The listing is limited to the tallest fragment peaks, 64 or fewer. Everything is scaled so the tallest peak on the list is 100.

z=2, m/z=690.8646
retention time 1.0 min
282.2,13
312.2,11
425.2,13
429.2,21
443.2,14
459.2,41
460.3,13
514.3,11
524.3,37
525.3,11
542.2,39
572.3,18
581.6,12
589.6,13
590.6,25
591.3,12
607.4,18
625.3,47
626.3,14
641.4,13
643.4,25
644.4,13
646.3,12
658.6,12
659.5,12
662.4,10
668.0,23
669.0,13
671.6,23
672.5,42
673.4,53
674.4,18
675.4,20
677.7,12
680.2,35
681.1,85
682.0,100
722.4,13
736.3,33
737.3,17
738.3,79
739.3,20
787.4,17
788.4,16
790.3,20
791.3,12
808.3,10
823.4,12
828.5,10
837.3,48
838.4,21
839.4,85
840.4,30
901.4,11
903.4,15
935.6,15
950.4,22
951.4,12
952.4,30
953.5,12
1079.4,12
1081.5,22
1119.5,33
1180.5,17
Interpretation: VTVELTP(+15.99)YDLSK
Probability correct: 65%
Fragment annotation:
ion	m/z
b3-H2O+	282.2
b4+	429.2
a5+	514.3
b5-H2O+	524.3
b5-H2O+ iso1	525.3
b5+	542.2
y5+	625.3
y5+ iso1	626.3
y11++	641.4
b6+	643.4
b6+ iso1	644.4
parent-H2O++	682.0
y6+	738.3
y6+ iso1	739.3
y7+	839.4
y7+ iso1	840.4
b8-H2O+	901.4
y8+	952.4
y8+ iso1	953.5
y9+	1081.5
y10+	1180.5

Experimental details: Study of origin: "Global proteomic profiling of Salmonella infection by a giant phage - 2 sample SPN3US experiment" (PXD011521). Proteins were digested with trypsin. The instrument was LTQ Orbitrap Velos. Fragments were measured at unit resolution, so match them within 0.5 m/z.